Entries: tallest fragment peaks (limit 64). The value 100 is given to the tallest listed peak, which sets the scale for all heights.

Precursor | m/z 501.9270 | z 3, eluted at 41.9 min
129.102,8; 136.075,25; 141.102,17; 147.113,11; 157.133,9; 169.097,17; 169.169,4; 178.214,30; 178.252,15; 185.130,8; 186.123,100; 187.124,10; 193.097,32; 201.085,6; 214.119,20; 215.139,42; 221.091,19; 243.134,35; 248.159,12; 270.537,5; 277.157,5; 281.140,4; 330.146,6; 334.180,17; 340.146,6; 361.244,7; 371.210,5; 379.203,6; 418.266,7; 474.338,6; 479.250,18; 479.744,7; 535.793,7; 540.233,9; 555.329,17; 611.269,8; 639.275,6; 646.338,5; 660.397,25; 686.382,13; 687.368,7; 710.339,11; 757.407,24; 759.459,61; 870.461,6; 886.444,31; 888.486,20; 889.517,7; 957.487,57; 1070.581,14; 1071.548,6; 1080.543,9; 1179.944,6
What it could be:
* NVGYLAEAMHAVTK	99%
Modifications: none; Elemental formula: C66H106N18O20S; Monoisotopic mass: 1502.7551 Da; Mass error: +2.7 ppm
Annotation: [(147.113, "y1 +K"), (248.159, "y2 +T"), (418.266, "y4 +AV"), (555.329, "y5 +H"), (757.407, "y7 +AM"), (379.203, "y7^2+"), (886.444, "y8 +E"), (957.487, "y9 +A"), (479.250, "y9^2+"), (1070.581, "y10 +L"), (535.793, "y10^2+"), (214.119, "b2 +NV"), (129.102, "y1-18"), (186.123, "a2"), (157.133, "LA-28 internal"), (185.130, "LA internal"), (193.097, "GY-28 internal"), (221.091, "GY internal"), (277.157, "YL internal"), (334.180, "GYL internal"), (340.146, "AMH internal"), (136.075, "immonium Y"), (187.124, "a2 isotope")]

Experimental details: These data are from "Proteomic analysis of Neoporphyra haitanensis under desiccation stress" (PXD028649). Taxonomy: Pyropia haitanensis. Recorded for this sample: material: thalli; treatment: desiccation to 5% relative water content. The digesting enzyme was trypsin. Run on Orbitrap Fusion Lumos, fragmented with HCD.